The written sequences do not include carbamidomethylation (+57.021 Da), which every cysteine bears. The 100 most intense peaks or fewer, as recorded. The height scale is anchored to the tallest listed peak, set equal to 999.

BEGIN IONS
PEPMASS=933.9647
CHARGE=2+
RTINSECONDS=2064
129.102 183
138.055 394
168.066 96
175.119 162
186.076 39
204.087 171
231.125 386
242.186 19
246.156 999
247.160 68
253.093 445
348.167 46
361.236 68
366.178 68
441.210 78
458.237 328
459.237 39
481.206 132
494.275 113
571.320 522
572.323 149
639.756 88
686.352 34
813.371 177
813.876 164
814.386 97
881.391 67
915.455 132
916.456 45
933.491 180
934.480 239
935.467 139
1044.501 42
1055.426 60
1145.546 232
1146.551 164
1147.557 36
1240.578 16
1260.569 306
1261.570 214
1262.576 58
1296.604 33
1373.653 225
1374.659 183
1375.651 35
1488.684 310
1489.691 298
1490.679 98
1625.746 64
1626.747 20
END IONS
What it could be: {"IKHDIDTETQDIPDAR": "99%"}
Mods: none | Chemical formula: C78H127N23O30 | Cleavages seen: 12 of 15 | Measured neutral mass: 1865.915 Da
Explained peaks: 175.12 = y1 | 242.19 = b2 | 246.16 = y2 | 247.16 = y2 isotope | 253.09 = int. HD | 361.24 = b3-H2O | 366.18 = int. HDI | 441.21 = y4-NH3 | 458.24 = y4 | 459.24 = y4 isotope | 481.21 = int. HDID | 494.28 = b4 | 571.32 = y5 | 572.32 = y5 isotope | 686.35 = y6 | 813.37 = y14^2+ | 813.88 = y14^2+ isotope | 915.46 = y8 | 916.46 = y8 isotope | 1044.50 = y9 | 1145.55 = y10 | 1146.55 = y10 isotope | 1147.56 = y10 2nd isotope | 1260.57 = y11 | 1261.57 = y11 isotope | 1262.58 = y11 2nd isotope | 1296.60 = b11 | 1373.65 = y12 | 1374.66 = y12 isotope | 1375.65 = y12 2nd isotope | 1488.68 = y13 | 1489.69 = y13 isotope | 1625.75 = y14 | 1626.75 = y14 isotope

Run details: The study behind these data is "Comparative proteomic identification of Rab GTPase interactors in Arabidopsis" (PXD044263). Sampled organism(s): Arabidopsis thaliana. The sample: strain: Col-0; material: roots; treatment: naphthyl acetic acid; dose: 5 µM; time: 3 days after treatment (17 days growth); medium: 0.3x Murashige and Skoog, 1% sucrose, liquid; extract: anti-GFP co-immunoprecipitation of crosslinked microsomes. The peptides come from proteins digested with trypsin. Data were collected on Q Exactive.